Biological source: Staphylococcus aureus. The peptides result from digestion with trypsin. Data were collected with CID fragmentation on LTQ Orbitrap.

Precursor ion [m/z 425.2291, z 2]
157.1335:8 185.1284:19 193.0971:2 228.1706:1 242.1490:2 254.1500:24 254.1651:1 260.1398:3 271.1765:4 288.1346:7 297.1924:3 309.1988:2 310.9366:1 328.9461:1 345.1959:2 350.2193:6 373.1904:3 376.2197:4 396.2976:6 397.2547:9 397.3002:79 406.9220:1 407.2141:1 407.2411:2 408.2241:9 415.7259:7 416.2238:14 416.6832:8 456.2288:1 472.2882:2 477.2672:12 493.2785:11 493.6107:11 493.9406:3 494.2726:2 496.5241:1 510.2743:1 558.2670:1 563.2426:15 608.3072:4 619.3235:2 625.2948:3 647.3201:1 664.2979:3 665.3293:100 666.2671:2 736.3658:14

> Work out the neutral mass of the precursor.
848.444 Da, i.e. (m/z − 1.00728) × 2.

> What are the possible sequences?
LAGMTGTAK
Estimated probability: 0.99

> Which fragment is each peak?
ion	m/z
y4	376.2197
y5 +T	477.2672
y6 +M	608.3072
y7 +G	665.3293
y8 +A	736.3658
b2 +LA	185.1284
b3 +G	242.1490
b4 +M	373.1904
y7-H2O	647.3201
b5-H2O	456.2288
a2	157.1335
a4	345.1959
p-H2O^2	416.2238

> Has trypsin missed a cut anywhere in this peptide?
No site was missed.

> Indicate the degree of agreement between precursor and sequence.
From the calculated m/z, 425.2286, an error of +1.2 ppm follows.